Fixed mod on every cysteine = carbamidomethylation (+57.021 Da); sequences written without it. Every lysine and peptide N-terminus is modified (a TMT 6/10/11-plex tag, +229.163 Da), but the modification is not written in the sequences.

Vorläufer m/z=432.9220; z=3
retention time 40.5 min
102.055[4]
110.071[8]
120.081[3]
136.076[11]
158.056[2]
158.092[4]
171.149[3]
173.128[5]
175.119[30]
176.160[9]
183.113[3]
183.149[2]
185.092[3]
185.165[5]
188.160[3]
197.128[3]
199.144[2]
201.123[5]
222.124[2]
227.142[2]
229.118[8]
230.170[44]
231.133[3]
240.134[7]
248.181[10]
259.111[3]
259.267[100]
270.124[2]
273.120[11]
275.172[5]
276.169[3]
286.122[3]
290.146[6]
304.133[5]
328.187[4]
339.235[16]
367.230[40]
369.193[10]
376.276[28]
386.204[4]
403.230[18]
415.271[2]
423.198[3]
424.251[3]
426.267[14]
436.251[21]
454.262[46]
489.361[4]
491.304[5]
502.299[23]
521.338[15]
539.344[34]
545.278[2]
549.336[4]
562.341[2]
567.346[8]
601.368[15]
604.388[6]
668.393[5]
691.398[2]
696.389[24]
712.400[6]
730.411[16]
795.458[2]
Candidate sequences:
#1 HSIEVVIDR (prob. 0.99)
Mods: only the fixed ones
Calculated monoisotopic mass: 1295.7400 Da
Error: +3.2 ppm
Intensity explained: 58%
Bond coverage: 8 of 8
Source protein: UvrABC system protein A (uvrA, O34863)
Protein positions: 200-208
Organism: Bacillus subtilis
Neutral mass: 1295.744 Da
Ion assignments: 175.119 [y1], 290.146 [y2], 403.230 [y3], 502.299 [y4], 601.368 [y5], 730.411 [y6], 367.230 [b1], 454.262 [b2], 567.346 [b3], 696.389 [b4], 795.458 [b5], 158.092 [y1-NH3], 273.120 [y2-NH3], 386.204 [y3-NH3], 712.400 [y6-H2O], 436.251 [b2-H2O], 549.336 [b3-H2O], 275.172 [b3-H2O 2+], 339.235 [a1], 426.267 [a2], 668.393 [a4], 171.149 [internal VV-CO], 173.128 [internal SI-CO], 183.113 [internal SI-H2O], 199.144 [internal VV], 201.123 [internal SI], 229.118 [internal EV], 328.187 [internal EVV], 102.055 [Imm-E], 110.071 [Imm-H], 230.170 [cleaved tag]

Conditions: Source species: Bacillus subtilis PY79. Conditions of this sample: strain: PY79; material: mature spores; extract: high pH reversed-phase peptide fraction; fraction: 2. Cleaved with trypsin. For these measurements the instrument was Orbitrap Fusion.